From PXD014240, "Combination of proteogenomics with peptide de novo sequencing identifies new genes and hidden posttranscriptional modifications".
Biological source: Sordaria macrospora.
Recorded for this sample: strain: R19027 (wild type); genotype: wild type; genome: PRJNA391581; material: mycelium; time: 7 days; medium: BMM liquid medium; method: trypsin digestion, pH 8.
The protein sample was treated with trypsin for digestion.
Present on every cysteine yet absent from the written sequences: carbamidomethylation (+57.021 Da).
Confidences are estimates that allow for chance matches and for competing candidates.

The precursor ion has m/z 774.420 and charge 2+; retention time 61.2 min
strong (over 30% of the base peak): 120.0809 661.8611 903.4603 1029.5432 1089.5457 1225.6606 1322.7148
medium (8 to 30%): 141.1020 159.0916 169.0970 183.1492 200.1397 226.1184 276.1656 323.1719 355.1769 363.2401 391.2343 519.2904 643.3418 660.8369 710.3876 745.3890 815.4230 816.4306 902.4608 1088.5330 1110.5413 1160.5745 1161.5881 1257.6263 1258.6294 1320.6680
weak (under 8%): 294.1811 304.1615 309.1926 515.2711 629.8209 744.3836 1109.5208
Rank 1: AGPPPVPLMSPVETR (prob. 90%)
Calculated monoisotopic mass: 1546.8177 Da
Explained intensity: 41%
Bond coverage: 5 of 14
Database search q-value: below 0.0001
Neutral mass: 1546.825 Da
Assigned peaks:
- 276.1656: y2
- 1029.5432: y9
- 515.2711: y9++
- 1225.6606: y11
- 1322.7148: y12
- 661.8611: y12++
- 710.3876: y13++
- 226.1184: b3
- 323.1719: b4
- 519.2904: b6
- 294.1811: int. PPV
- 391.2343: int. PPPV
Likely interfering peptide: AAFPAWSATPIEER (2+, m/z 773.39): y2 304.1615, y5 643.3418, y6 744.3836, y7 815.4230, y8 902.4608, y9 1088.5330